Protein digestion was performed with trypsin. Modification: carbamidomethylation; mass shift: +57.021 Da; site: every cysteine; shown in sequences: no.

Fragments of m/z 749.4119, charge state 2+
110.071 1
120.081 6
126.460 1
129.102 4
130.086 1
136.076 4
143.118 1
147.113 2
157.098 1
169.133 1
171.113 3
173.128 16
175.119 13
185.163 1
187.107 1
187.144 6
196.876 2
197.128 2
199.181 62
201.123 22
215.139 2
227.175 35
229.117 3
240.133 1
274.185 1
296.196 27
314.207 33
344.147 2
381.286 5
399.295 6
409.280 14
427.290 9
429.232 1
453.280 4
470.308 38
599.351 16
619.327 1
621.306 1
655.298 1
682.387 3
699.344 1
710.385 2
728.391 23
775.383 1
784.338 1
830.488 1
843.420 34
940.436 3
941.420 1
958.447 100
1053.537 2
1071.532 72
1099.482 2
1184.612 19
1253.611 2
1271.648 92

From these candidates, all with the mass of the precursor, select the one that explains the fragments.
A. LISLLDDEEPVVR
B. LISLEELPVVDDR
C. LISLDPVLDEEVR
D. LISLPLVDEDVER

Selected: A, LISLLDDEEPVVR.

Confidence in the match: 0.99
What each peak is: int PV-CO (169.133); int IS-CO (173.128); y1 (175.119); int PV (197.128); a2 (199.181); int IS (201.123); b2 (227.175); int LD (229.117); y2 (274.185); b3-H2O (296.196); b3 (314.207); int LDD (344.147); a4 (399.295); b4-H2O (409.280); b4 (427.290); int SLLD (429.232); y4-NH3 (453.280); y4 (470.308); y5 (599.351); y6-H2O (710.385); y6 (728.391); y7 (843.420); y8-H2O (940.436); y8-NH3 (941.420); y8 (958.447); y9 (1071.532); y10 (1184.612); y11 (1271.648)